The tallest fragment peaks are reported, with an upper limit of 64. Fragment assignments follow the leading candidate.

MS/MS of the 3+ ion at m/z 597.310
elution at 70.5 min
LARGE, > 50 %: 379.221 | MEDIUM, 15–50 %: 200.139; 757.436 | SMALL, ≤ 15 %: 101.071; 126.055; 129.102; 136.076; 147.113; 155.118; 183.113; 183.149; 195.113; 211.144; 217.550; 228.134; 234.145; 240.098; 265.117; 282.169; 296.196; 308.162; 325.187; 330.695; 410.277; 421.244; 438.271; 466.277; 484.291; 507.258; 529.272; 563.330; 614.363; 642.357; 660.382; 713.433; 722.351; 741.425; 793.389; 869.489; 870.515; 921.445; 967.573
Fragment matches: {"101.07": "immonium Q", "129.10": "y1-H2O", "147.11": "y1", "234.15": "y2", "507.26": "y4", "529.27": "b4", "614.36": "a5", "642.36": "b5", "713.43": "a6", "722.35": "y6", "741.43": "b6", "793.39": "y7", "869.49": "b7", "921.45": "y8"}
Sequence: (cam)-SRDLLVQQASQC(cam)LSK (prob. 20%); alternatively SRD(cam)LLVQQASQC(cam)LSK (prob. 15%)
The doubt is over which residue is modified.
Measured neutral mass: 1788.908 Da

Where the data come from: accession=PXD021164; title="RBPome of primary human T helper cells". Species of origin: Homo sapiens. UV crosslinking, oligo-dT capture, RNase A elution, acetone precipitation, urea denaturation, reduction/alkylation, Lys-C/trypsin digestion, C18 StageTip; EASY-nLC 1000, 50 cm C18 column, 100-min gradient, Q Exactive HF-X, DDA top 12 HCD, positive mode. Sample details: material: CD4+ T helper cells (TH0 culture); treatment: UV crosslinking; extract: oligo-dT RNA interactome capture eluate, RNase treated. Protease: trypsin. These are HCD spectra.